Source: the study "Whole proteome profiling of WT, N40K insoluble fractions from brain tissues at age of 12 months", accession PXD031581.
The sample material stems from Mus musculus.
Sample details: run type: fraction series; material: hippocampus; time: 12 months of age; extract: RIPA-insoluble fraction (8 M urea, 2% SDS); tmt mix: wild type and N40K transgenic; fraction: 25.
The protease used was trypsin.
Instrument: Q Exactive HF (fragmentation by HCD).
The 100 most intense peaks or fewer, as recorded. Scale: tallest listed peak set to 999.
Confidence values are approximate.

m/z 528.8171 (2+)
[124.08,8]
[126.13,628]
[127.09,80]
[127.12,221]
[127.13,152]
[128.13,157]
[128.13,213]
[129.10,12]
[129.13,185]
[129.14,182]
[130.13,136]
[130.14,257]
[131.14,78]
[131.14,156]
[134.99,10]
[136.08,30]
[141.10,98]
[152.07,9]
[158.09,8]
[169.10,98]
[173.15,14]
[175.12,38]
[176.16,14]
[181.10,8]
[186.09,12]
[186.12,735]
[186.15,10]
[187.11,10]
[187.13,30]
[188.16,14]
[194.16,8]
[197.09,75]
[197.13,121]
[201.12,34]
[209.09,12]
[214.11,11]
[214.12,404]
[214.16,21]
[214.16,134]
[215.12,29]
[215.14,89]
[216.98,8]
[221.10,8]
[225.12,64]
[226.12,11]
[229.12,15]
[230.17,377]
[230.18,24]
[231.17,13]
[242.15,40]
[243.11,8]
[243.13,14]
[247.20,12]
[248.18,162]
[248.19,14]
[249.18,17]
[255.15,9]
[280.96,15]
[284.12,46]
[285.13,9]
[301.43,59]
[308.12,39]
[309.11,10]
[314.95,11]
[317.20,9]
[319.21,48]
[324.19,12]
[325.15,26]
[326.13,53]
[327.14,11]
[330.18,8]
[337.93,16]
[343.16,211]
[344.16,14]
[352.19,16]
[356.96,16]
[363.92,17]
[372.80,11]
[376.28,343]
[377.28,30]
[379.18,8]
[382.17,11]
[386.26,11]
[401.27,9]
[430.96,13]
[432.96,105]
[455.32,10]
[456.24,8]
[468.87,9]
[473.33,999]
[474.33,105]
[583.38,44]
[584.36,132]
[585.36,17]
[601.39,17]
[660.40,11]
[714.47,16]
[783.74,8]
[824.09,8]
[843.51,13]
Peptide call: NVELQPK(+229.16) (secure, 98%)
Modifications: a TMT 6/10/11-plex tag on K7
Molecular formula: C44[13C]4H82N11[15N]O14
Theoretical neutral mass: 1055.6178 Da
Intensity explained: 80%
Bonds covered: 5 of 6
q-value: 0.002
Assignments:
126.13 reporter ion
127.12 reporter ion
127.13 reporter ion
128.13 reporter ion
128.13 reporter ion
129.13 reporter ion
129.14 reporter ion
130.13 reporter ion
130.14 reporter ion
131.14 reporter ion
131.14 reporter ion
186.12 a2
187.13 a2 isotope
197.09 b2-NH3
201.12 internal VE-CO
214.12 b2
215.12 b2 isotope
215.14 internal EL-CO
225.12 internal EL-H2O
226.12 internal QP
229.12 internal VE
230.17 cleaved tag
231.17 cleaved tag isotope
242.15 internal LQ
243.13 internal EL
325.15 b3-H2O
326.13 b3-NH3
327.14 b3-NH3 isotope
343.16 b3
344.16 b3 isotope
376.28 y1
377.28 y1 isotope
455.32 y2-H2O
456.24 b4
473.33 y2
474.33 y2 isotope
583.38 y3-H2O
584.36 y3-NH3
585.36 y3-NH3 isotope
601.39 y3
714.47 y4
843.51 y5